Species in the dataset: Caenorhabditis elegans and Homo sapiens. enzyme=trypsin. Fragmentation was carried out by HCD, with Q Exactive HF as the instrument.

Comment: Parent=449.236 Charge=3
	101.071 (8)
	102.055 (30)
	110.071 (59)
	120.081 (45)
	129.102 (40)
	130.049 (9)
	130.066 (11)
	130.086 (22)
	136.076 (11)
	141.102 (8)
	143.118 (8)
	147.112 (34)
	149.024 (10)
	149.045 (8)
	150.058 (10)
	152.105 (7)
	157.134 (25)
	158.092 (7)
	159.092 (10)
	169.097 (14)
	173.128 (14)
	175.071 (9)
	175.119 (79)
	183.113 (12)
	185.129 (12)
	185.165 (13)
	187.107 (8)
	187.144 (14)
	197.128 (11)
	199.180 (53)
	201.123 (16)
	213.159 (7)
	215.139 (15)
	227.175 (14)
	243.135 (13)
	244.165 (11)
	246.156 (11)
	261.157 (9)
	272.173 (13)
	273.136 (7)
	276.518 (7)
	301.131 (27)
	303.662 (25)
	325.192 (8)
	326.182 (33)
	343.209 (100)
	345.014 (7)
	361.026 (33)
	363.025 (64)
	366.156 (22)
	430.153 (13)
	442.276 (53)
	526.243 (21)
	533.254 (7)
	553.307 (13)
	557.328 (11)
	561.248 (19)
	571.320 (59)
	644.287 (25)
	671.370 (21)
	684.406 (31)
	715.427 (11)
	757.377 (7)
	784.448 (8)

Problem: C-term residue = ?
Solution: Arginine, written R.

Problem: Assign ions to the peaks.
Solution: 175.119 -> y(1) +R, 246.156 -> y(2) +A, 343.209 -> y(3) +P, 442.276 -> y(4) +V, 571.320 -> y(5) +E, 684.406 -> y(6) +L, 301.131 -> b(2) +HY, 561.248 -> b(4) +M[Oxidation]I, 158.092 -> y(1)-NH3, 326.182 -> y(3)-NH3, 553.307 -> y(5)-H2O, 430.153 -> b(3)-H2O, 644.287 -> b(5)-H2O, 757.377 -> b(6)-H2O, 273.136 -> a(2), 533.254 -> a(4), 141.102 -> PA-CO internal, 169.097 -> PA internal, 187.144 -> IT-CO internal, 197.128 -> VP internal, 215.139 -> IT internal, 243.135 -> LE internal, 102.055 -> E immonium, 110.071 -> H immonium, 136.076 -> Y immonium

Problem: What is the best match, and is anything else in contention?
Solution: HYM[Oxidation]ITLEVPAR
Match probability: 99%

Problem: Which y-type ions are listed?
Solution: y1, y2, y3, y4, y5 and y6.

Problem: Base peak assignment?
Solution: m/z 343.209 is due to y(3), that is, the last 3 residues (PAR), charge 1+.

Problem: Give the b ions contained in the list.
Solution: b2 and b4.